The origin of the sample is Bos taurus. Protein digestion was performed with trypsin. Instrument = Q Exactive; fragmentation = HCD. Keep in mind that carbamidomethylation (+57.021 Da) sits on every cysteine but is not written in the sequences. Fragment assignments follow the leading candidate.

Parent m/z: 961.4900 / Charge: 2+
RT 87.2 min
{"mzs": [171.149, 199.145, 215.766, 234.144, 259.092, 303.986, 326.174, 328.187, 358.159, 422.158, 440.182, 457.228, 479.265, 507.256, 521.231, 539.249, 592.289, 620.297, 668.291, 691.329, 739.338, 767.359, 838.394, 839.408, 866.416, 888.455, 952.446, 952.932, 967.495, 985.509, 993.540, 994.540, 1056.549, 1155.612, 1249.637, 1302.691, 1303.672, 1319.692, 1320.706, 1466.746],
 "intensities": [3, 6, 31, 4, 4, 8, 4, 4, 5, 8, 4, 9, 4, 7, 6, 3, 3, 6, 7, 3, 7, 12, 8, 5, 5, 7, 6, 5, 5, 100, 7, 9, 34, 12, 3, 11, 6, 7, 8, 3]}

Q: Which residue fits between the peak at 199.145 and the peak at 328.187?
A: Observed difference: 129.042. Matching residue: glutamate (E). Residue mass: 129.043.

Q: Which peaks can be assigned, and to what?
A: 234.144 [y2+ +SK], 507.256 [y4+ +SW], 888.455 [y8+], 985.509 [y9+ +P], 1056.549 [y10+ +A], 1155.612 [y11+ +V], 1302.691 [y12+ +F], 199.145 [b2+ +VV], 328.187 [b3+ +E], 457.228 [b4+ +E], 620.297 [b5+ +Y], 767.359 [b6+ +F], 967.495 [y9-H2O+], 171.149 [a2+], 259.092 [int EE], 358.159 [int VEE], 422.158 [int EEY], 440.182 [int EYF], 479.265 [int PPGNI], 539.249 [int EYFV]

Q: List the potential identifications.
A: VVEEYFVAPPGNISWSK - 0.99

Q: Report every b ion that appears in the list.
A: b2, b3, b4, b5 and b6.

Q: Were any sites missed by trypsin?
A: None.

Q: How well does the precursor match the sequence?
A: The calculated m/z is 961.4884, so the error is +1.7 ppm.